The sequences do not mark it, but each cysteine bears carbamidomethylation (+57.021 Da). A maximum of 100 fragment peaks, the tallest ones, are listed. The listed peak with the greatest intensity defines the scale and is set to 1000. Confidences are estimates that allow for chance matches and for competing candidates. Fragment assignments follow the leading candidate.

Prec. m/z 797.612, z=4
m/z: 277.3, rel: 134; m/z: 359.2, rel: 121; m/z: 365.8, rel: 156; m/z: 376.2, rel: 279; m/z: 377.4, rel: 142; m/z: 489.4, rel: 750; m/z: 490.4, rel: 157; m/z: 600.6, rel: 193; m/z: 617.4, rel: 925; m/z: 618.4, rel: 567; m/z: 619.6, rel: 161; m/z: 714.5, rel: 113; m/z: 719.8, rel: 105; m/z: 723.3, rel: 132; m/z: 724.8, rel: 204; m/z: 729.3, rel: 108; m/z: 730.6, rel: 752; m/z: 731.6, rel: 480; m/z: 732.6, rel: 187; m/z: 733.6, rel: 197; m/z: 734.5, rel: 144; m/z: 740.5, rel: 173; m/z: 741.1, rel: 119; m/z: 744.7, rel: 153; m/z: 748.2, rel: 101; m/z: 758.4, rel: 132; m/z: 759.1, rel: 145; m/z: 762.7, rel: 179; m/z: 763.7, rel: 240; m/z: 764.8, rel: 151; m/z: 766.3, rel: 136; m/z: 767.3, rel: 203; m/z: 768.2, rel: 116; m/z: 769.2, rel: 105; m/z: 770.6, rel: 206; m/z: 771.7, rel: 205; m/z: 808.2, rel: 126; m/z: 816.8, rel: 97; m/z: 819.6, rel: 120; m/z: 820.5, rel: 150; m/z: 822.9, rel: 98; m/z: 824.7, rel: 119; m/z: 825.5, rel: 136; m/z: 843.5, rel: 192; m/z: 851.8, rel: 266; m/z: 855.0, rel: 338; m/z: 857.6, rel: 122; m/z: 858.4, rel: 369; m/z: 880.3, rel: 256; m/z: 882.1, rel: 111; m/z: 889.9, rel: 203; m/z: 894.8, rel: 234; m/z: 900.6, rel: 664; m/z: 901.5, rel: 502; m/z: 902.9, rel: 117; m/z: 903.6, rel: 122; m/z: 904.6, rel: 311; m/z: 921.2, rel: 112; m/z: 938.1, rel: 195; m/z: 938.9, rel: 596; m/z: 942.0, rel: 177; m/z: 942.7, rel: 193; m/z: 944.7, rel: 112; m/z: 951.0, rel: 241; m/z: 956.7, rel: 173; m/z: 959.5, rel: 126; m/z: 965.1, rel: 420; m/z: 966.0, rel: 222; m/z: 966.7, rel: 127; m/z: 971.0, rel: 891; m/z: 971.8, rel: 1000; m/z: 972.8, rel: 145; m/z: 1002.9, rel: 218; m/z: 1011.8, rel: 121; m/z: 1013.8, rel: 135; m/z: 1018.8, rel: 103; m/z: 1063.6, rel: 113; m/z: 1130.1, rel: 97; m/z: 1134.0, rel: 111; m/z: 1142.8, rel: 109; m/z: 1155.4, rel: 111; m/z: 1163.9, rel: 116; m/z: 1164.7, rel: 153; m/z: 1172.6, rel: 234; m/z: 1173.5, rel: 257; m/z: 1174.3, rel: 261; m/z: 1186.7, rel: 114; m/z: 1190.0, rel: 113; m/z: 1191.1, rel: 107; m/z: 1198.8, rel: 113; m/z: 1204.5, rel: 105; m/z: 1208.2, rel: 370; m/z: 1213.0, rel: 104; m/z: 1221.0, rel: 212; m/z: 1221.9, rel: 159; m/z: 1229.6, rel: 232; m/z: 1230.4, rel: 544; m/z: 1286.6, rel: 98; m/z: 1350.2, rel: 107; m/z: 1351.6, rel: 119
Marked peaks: none made
Peptide call: not identified

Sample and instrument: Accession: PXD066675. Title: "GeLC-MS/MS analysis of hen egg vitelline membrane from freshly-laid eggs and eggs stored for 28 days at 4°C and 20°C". The analysed material came from Gallus gallus. Sample conditions: strain: Lohmann Tradition laying hens; material: egg vitelline membrane; time: 28 days storage; treatment: storage at 20 °C. The proteins were cleaved with trypsin. What were the spectra measured on? LTQ Orbitrap Velos. Expect fragment mass errors of up to 0.5 m/z.